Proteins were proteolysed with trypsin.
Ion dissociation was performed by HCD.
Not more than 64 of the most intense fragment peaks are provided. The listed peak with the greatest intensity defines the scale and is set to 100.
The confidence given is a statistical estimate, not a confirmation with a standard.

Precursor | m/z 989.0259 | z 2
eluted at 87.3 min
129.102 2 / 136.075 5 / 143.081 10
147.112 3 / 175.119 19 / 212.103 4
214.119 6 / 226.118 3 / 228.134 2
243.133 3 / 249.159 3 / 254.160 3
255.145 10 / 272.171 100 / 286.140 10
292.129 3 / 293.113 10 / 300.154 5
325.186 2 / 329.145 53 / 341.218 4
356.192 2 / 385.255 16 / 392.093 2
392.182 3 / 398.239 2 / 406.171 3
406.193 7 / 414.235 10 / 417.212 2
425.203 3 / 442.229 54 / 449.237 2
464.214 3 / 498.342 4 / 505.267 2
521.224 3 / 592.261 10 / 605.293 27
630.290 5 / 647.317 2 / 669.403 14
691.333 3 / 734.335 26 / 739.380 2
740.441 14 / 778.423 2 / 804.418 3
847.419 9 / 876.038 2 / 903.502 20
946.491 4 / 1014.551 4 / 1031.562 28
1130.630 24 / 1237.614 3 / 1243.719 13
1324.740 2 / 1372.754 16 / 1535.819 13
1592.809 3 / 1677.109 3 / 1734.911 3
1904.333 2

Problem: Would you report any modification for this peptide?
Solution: Yes, the peptide bears carbamylation on the N-terminus.

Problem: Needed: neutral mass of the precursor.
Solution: 1976.037 Da, where the mass equals 2 times (m/z − 1.00728).

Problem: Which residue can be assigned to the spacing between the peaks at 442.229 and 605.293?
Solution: With a residue mass of 163.063, tyrosine (Y) matches the gap of 163.064.

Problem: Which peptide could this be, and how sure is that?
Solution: [+43.0058]-VADLYELVQYAGNIIPR (very high)

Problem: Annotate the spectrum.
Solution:
136.08	immonium Y
143.08	b(1)
175.12	y(1)
214.12	b(2)
228.13	internal VQ
243.13	internal EL
254.16	y(2)-H2O
255.15	y(2)-NH3
272.17	y(2)
292.13	internal QY
293.11	internal YE
300.15	internal ADL
329.15	b(3)
341.22	internal LVQ
356.19	internal AGNI
385.26	y(3)
392.18	internal DLY
398.24	internal GNII
406.17	internal YAGN
414.24	a(4)
442.23	b(4)
498.34	y(4)
505.27	internal YELV
521.22	internal DLYE
605.29	b(5)
669.40	y(6)
734.34	b(6)
740.44	y(7)
847.42	b(7)
903.50	y(8)
946.49	b(8)
1031.56	y(9)
1130.63	y(10)
1237.61	b(10)
1243.72	y(11)
1372.75	y(12)
1535.82	y(13)